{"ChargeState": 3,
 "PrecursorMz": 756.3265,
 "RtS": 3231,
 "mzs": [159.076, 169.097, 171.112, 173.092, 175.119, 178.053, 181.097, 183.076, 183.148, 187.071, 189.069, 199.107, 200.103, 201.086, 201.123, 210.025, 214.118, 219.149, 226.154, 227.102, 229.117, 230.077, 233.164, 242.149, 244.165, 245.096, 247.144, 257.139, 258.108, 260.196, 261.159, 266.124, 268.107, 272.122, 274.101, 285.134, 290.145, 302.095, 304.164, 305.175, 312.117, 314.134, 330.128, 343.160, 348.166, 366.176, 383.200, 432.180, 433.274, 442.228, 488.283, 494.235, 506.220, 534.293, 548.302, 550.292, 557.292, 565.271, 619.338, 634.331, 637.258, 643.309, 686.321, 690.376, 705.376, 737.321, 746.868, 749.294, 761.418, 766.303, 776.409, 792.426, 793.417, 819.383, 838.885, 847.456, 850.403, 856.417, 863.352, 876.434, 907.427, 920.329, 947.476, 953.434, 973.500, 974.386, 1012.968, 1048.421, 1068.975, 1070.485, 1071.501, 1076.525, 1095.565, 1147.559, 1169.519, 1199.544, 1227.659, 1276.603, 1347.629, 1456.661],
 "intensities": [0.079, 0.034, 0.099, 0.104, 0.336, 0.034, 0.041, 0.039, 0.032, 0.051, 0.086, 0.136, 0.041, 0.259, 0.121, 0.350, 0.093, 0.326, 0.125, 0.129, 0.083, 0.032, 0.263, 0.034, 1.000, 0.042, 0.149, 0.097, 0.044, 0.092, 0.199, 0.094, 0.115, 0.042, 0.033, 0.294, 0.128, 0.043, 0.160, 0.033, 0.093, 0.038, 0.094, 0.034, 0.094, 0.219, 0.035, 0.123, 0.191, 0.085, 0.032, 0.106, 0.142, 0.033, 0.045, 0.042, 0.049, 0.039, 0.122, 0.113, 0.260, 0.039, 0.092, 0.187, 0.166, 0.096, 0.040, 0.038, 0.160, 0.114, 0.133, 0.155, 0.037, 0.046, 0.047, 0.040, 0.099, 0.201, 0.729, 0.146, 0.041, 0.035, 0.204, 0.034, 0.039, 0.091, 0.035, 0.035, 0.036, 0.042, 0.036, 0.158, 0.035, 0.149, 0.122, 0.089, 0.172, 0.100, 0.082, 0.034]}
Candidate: MGTDDAAEEAEAEADAAADGTKK
Chance of being right: 0.99
Modifications: none
Calculated mass: 2265.9543 Da
Error: +1.5 ppm
Backbone bonds with an ion: 13 of 22
Protein match: Uncharacterized protein (PANT1444_LOCUS8815, A0A7S0EL18)
Location: 434-456
Protein's organism: Phaeocystis antarctica
Fragment matches: 433.27 = y4 | 548.30 = y5 | 619.34 = y6 | 690.38 = y7 | 761.42 = y8 | 876.43 = y9 | 947.48 = y10 | 1076.53 = y11 | 1147.56 = y12 | 1276.60 = y13 | 1347.63 = y14 | 838.89 = y17++ | 189.07 = b2 | 920.33 = b9 | 565.27 = y12-H2O++

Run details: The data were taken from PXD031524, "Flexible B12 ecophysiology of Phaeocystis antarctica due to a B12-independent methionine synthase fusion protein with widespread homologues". Species: Phaeocystis antarctica. The protease here was trypsin. MS/MS acquired on Q Exactive.